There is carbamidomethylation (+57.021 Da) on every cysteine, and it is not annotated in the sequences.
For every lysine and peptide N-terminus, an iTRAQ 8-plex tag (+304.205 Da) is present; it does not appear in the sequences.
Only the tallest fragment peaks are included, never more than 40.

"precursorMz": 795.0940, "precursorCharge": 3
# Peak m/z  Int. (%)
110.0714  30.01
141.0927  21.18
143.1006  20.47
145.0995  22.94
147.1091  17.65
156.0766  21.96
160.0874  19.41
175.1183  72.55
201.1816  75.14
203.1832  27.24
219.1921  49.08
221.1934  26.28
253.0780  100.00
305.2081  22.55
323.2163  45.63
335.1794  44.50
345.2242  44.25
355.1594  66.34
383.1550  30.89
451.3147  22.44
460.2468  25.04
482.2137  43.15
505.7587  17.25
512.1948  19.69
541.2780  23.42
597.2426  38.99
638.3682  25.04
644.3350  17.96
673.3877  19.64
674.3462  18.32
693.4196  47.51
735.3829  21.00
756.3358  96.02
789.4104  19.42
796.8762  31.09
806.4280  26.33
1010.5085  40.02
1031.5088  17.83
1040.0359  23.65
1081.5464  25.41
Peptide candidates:
- RPDNVKFEDVDDVAR - 70%
- none of these - 30%
Peak labels:
y1	175.1183
y3	345.2242
y4	460.2468
b3	673.3877
y6	674.3462
p-NH3+++	789.4104

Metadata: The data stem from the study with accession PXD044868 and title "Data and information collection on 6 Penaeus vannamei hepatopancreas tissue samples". The sample originates from Penaeus vannamei. The protease used was trypsin. MS used: Q Exactive HF.